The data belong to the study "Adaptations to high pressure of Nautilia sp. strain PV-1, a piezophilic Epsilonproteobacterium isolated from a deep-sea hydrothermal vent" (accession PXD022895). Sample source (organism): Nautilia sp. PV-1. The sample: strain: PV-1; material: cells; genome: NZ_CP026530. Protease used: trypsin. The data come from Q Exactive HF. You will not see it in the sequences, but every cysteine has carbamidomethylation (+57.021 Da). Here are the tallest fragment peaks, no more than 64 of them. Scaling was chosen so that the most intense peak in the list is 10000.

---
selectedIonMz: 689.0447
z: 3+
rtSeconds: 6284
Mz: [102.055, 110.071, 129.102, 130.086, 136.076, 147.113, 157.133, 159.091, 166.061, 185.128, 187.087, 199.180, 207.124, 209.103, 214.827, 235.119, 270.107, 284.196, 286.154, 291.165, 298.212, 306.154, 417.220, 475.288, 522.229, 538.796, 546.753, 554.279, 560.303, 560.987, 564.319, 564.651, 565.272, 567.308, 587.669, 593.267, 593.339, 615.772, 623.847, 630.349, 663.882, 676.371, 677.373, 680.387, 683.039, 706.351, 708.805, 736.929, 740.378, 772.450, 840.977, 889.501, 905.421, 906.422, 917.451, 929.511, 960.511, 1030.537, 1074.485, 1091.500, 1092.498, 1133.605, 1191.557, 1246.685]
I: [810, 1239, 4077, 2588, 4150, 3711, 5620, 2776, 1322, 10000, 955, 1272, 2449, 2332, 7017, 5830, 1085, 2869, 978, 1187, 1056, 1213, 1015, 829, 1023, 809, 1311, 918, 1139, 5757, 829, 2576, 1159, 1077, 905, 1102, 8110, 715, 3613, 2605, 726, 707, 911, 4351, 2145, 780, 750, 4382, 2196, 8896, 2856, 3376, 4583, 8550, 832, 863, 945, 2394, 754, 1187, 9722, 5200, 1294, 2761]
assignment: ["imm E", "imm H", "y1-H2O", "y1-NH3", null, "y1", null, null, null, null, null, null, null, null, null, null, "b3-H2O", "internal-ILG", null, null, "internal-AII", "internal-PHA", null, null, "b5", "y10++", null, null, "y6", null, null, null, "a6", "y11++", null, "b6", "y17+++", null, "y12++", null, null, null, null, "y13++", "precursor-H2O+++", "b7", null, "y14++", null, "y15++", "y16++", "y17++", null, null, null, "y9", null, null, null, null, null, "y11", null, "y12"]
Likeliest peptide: ASEPHAIILGFNVRPTSGAK
Certainty: firm
Lower-ranked matches: nothing close
Precursor error: +0.3 ppm
Intensity explained: 42%
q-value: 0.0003
Neutral mass: 2064.112 Da